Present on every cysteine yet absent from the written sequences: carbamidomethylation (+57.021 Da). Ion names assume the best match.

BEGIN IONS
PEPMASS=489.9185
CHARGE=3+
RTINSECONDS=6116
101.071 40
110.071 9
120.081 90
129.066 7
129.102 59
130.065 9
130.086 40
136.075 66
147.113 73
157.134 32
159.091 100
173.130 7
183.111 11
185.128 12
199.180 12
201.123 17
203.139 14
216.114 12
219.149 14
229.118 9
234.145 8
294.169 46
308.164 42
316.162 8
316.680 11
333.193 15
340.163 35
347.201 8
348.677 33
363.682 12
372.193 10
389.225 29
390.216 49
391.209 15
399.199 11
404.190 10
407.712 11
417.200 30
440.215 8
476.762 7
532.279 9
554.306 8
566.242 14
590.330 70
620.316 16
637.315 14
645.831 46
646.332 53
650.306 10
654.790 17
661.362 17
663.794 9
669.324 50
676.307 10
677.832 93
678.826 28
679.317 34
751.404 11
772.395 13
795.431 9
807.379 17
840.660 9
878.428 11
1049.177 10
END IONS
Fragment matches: y1+ +K 147.11, y2+ +W 333.19, y3+ +G 390.22, y5+ +VT 590.33, y6+ +A 661.36, y10++ 620.32, y11++ +D 677.83, b2+ +ID 229.12, b4+ +RF 532.28, b5+ +M[Oxidation] 679.32, b5++ 340.16, b6+ +Q 807.38, b6++ 404.19, b7+ +A 878.43, y1-H2O+ 129.10, y1-NH3+ 130.09, y2-NH3+ 316.16, y7-NH3+ 772.40, y11-CH4SO++ 645.83, y11-NH3++ 669.32, a2+ 201.12, int DRFM[Oxidation] 566.24, imm. Q 101.07, imm. F 120.08, imm. W 159.09, y11-CH4SO++ M+1 646.33
Suggested sequence: IDRFM[Oxidation]QAVTGWK
Probability: 99%
Alternative assignments: none found
PTMs: oxidation on M5
Chemical formula: C66H102N18O18S
Error: -0.2 ppm
Cleavages seen: 9 of 11
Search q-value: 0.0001
Precursor neutral mass: 1466.734 Da

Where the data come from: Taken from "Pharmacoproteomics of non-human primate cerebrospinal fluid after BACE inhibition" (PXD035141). organism=Macaca mulatta. Recorded for this sample: material: cerebrospinal fluid. Proteolysis: trypsin. Which instrument and fragmentation? Q Exactive and HCD.